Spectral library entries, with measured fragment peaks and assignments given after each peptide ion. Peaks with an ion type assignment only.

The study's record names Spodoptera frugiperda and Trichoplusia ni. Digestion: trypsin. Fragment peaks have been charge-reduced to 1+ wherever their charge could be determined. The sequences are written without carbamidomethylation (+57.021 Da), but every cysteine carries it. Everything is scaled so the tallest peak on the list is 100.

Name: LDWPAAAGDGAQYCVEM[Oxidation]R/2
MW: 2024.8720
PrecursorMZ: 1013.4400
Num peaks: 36
136.076 7 imm. Y
159.092 100 imm. W
175.119 18 y1
201.124 7 a2
229.118 10 b2
240.134 49 internal PAA
258.157 12 y2-CH4SO
311.171 23 internal PAAA
322.154 11 y2
355.176 10 internal WPA
387.200 8 a3
415.199 10 b3
451.195 12 y3
483.221 13 internal PAAAGD
512.250 11 b4
583.284 5 b5
646.298 10 y5-CH4SO
710.297 10 y5
809.358 13 y6-CH4SO
873.363 12 y6
937.422 14 y7-CH4SO
1001.413 8 y7
1008.461 7 y8-CH4SO
1065.480 51 y9-CH4SO
1129.476 21 y9
1180.506 13 y10-CH4SO
1237.527 57 y11-CH4SO
1244.500 7 y10
1301.526 26 y11
1308.566 48 y12-CH4SO
1372.563 21 y12
1379.605 35 y13-CH4SO
1443.596 7 y13
1450.639 17 y14-CH4SO
1547.692 39 y15-CH4SO
1611.690 22 y15
Estimated probability: 99%

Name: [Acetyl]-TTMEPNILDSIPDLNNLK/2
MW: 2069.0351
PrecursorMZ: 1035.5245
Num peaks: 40
129.103 6 y1-H2O
130.086 5 y1-NH3
147.113 9 y1
184.108 5 internal PN-CO
200.139 6 internal NI-CO
205.101 11 internal TM-CO
212.103 52 internal PN
213.087 7 internal PD
227.103 46 b2-H2O
228.133 5 internal NI
229.093 5 internal NN
233.095 10 internal TM
245.113 11 b2
260.197 4 y2
261.090 12 internal ME
325.187 47 internal PNI
342.176 5 internal LNN
348.158 10 a3
358.142 15 b3-H2O
362.138 12 internal TME
374.240 8 y3
376.153 17 b3
438.271 7 internal PNIL
440.215 9 internal PDLN
471.255 4 y4-NH3
488.284 15 y4
505.196 10 b4
553.299 16 internal PNILD
601.368 23 y5
640.334 4 internal PNILDS
667.341 14 internal PDLNNL
716.395 4 y6
796.421 18 y7-NH3
813.446 100 y7
829.376 8 b7
926.535 6 y8
1013.563 13 y9
1128.590 18 y10
1241.675 19 y11
1565.850 6 y14
Estimated probability: 99%